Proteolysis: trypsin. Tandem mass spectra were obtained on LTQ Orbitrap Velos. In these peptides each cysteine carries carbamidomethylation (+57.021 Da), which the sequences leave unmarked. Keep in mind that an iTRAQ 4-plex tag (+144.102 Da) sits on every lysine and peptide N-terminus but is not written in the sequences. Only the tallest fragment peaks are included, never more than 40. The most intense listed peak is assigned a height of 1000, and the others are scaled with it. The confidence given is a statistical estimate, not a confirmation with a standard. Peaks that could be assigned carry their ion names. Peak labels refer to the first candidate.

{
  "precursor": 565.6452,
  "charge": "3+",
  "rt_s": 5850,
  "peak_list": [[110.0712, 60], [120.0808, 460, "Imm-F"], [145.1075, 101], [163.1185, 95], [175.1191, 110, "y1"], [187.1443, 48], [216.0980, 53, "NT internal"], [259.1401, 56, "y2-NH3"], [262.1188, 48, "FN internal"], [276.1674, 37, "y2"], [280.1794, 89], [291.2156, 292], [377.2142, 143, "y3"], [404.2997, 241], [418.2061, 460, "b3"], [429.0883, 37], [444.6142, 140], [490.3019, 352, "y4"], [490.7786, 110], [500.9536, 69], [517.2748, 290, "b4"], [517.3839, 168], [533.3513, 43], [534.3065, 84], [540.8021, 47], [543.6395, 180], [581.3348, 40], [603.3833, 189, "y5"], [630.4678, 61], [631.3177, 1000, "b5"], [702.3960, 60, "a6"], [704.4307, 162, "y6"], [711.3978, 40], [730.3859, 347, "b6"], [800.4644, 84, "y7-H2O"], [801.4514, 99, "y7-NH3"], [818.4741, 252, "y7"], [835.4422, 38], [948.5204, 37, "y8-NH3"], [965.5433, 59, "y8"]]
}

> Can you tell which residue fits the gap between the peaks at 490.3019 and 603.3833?
They sit 113.0814 apart, and that matches leucine or isoleucine (L/I) (residue mass 113.0841).

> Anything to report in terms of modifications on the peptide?
No, nothing to report.

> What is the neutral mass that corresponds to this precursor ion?
1693.914 Da, obtained as 3 × (m/z − 1.00728).

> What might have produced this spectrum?
GTDVNVFNTILTTR - very high

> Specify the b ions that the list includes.
b3, b4, b5 and b6.

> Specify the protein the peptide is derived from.
Annexin A1 (ANXA1, P04083), residues 215 to 228.

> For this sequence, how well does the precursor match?
The error is +1.0 ppm, given a calculated m/z of 565.6446.